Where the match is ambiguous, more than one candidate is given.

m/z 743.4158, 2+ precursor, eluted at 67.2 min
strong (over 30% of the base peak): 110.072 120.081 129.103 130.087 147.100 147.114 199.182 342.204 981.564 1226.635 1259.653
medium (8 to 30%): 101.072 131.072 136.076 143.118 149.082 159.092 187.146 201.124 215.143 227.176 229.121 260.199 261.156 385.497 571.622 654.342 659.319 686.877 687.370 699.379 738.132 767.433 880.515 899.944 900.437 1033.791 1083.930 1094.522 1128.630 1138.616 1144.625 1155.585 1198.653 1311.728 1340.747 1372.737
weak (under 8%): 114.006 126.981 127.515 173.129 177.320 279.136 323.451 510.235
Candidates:
1. ILDYTIIEATAIK and a sodium ion in place of a proton (+21.982 Da), position not fixed by the fragments (highly likely, 90%)
Protein: Acetyl-CoA hydrolase (ACH1, P32316)
Position in protein: 139-151
Species: Saccharomyces cerevisiae
Precursor neutral mass: 1484.817 Da
Labelled peaks: {"147.114": "y1", "260.199": "y2", "654.342": "y6", "767.433": "y7", "880.515": "y8", "981.564": "y9", "1144.625": "y10", "1259.653": "y11", "1372.737": "y12", "686.877": "y12(2+)", "227.176": "b2", "342.204": "b3", "1155.585": "b10", "1226.635": "b11", "129.103": "y1-H2O", "130.087": "y1-NH3", "199.182": "a2", "201.124": "int(LD-CO)", "229.121": "int(LD)", "136.076": "immonium Y"}

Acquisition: The sample analysed here came from Saccharomyces cerevisiae. Digest: trypsin. These are HCD spectra.